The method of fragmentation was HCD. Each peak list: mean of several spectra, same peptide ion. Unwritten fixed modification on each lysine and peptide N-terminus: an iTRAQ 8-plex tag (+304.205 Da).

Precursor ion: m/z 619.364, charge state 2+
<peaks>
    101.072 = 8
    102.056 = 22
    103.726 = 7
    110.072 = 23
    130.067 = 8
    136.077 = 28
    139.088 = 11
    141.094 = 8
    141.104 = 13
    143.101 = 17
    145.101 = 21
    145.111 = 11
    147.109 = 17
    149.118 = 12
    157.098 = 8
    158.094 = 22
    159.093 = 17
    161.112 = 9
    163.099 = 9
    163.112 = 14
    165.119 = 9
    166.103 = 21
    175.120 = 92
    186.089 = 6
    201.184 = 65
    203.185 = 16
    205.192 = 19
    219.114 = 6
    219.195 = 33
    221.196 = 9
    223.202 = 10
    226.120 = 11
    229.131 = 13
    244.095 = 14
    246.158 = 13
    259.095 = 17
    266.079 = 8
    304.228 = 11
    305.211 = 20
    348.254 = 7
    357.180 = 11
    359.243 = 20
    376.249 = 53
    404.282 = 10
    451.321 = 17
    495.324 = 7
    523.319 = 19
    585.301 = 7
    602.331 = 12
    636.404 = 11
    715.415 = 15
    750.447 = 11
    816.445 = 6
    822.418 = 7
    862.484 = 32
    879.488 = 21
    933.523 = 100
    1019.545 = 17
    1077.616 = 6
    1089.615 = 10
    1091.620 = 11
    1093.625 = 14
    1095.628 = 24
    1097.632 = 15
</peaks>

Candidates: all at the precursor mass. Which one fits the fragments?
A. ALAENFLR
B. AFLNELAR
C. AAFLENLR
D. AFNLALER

The peptide is AFLNELAR (B).

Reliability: 0.99
Peaks accounted for: 175.120 -> y1, 246.158 -> y2, 359.243 -> y3, 602.331 -> y5, 715.415 -> y6, 862.484 -> y7, 376.249 -> b1, 523.319 -> b2, 636.404 -> b3, 750.447 -> b4, 879.488 -> b5, 158.094 -> y1-NH3, 229.131 -> y2-NH3, 585.301 -> y5-NH3, 348.254 -> a1, 495.324 -> a2, 357.180 -> internal-LNE, 102.056 -> immonium E, 305.211 -> intact tag